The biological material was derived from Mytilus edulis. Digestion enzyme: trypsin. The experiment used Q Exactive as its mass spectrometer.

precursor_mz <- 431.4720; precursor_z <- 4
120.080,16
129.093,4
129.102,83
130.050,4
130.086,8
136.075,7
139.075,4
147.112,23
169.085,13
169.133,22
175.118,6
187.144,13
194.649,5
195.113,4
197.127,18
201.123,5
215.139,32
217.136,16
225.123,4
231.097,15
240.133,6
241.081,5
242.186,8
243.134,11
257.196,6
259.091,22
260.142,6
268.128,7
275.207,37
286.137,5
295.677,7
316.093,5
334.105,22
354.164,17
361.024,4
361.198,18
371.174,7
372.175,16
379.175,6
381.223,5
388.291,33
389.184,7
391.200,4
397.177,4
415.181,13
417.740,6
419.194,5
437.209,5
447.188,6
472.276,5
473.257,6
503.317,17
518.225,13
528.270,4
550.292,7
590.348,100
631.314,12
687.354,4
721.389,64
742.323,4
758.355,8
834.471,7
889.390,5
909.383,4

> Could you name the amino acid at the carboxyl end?
It is lysine (K).

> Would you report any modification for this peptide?
Nope.

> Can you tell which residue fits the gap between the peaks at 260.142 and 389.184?
The two peaks differ by 129.042; this matches glutamate (E), residue mass 129.043.

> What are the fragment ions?
590.348	y5
129.102	y1-H2O
721.389	y6
275.207	y2
388.291	y3
215.139	EL-CO internal
147.112	y1
259.091	EE internal
334.105	MSD internal
361.198	y6 2+
354.164	EEL-H2O internal
503.317	y4
372.175	EEL internal
231.097	EE-CO internal
518.225	b4
631.314	b5
243.134	EL internal
130.086	y1-NH3
242.186	IK internal
295.677	y5 2+
834.471	y7
371.174	b3-H2O
389.184	b3
260.142	b2
473.257	y8-H2O 2+
447.188	LMSD internal
257.196	y2-H2O
417.740	y7 2+
241.081	EE-H2O internal
889.390	b7
194.649	y3 2+
316.093	MSD-H2O internal
225.123	EL-H2O internal

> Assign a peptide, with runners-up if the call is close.
MKEELEELMSDIKK (secure, 99%)

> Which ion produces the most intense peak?
m/z 590.348 = y5; the last 5 residues (SDIKK), charge 1+.

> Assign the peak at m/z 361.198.
mz=361.198; ion=y6 2+; description=the last 6 residues (MSDIKK), charge 2+

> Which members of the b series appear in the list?
b2, b3, b4, b5 and b7.

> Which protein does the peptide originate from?
STX1A (MEDL_1266, A0A8S3PPB4), residues 73 to 86.